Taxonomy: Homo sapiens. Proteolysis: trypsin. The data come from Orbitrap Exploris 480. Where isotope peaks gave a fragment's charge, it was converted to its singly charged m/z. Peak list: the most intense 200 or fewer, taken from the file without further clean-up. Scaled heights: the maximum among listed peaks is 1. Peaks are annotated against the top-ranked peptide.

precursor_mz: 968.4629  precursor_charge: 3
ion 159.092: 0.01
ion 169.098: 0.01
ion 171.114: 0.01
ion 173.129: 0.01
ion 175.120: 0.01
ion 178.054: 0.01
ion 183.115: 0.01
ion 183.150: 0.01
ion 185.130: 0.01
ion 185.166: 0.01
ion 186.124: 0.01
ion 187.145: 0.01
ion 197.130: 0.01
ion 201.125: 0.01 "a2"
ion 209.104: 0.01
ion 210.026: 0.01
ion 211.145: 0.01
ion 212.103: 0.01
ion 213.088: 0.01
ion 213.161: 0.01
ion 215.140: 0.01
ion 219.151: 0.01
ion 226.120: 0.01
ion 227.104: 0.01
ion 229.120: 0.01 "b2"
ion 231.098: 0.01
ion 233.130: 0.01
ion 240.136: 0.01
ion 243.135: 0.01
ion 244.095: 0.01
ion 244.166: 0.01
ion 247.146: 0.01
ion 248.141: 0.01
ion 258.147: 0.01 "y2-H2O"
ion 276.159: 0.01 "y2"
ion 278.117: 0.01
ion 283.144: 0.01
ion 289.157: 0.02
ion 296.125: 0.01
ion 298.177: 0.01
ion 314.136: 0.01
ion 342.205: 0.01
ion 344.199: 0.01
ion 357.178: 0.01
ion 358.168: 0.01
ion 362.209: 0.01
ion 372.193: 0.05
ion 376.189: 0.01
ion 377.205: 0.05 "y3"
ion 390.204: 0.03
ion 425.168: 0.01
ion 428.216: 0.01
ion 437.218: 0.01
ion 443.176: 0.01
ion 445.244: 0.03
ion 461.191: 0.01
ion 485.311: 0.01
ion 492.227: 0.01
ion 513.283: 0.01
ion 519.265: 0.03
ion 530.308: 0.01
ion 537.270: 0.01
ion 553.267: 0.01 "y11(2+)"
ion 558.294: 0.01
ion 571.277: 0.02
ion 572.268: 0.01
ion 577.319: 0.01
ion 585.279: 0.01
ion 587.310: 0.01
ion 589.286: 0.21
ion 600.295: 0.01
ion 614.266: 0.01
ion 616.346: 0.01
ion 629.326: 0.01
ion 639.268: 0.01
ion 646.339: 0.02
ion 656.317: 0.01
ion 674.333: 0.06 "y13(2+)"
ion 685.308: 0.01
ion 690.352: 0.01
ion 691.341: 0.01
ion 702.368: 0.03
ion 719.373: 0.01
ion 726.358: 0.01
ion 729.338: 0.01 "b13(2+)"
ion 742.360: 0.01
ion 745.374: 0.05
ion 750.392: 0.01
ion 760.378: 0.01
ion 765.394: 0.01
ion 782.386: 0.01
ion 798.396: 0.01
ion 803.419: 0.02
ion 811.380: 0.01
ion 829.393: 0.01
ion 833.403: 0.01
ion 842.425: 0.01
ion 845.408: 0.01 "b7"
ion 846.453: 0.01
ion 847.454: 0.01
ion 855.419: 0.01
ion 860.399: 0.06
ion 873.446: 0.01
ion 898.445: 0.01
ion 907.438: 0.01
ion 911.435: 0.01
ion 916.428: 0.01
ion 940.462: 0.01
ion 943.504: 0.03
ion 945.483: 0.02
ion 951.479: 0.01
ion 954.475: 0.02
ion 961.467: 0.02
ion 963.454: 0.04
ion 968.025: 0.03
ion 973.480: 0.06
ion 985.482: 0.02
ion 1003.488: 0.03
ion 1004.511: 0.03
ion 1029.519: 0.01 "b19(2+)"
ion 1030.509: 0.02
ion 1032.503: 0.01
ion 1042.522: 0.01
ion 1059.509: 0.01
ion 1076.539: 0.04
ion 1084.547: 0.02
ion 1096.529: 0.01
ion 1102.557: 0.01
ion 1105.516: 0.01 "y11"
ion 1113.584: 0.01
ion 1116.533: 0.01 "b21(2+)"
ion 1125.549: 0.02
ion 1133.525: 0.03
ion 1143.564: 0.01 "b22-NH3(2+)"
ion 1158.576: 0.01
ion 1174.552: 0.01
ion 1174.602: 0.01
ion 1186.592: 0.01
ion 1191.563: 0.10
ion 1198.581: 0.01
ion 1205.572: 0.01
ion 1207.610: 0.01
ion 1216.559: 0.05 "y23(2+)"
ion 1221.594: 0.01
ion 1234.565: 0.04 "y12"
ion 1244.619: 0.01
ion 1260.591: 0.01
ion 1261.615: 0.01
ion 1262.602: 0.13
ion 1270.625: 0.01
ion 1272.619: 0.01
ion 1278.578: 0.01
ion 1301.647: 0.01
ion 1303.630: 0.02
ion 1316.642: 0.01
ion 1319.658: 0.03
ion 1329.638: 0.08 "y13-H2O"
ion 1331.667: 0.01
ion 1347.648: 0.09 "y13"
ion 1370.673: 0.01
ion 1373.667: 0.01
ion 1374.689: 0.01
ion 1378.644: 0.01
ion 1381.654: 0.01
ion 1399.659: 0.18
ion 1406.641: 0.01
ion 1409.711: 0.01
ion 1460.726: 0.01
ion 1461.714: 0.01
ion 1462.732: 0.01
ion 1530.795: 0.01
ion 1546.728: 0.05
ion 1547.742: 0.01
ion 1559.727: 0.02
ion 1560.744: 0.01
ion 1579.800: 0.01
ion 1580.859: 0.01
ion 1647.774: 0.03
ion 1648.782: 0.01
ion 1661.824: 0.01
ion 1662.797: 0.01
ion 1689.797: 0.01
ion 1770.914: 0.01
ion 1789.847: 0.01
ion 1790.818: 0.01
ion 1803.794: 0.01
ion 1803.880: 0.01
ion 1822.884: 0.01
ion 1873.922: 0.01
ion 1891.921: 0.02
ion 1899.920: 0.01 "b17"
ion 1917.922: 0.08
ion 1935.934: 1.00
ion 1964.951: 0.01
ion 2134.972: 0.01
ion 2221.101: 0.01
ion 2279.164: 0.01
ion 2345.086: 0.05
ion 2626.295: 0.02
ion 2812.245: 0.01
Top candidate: VEDKPFEETGVEPVLETASSSAHSTQ(deam)K
Match confidence: more likely than not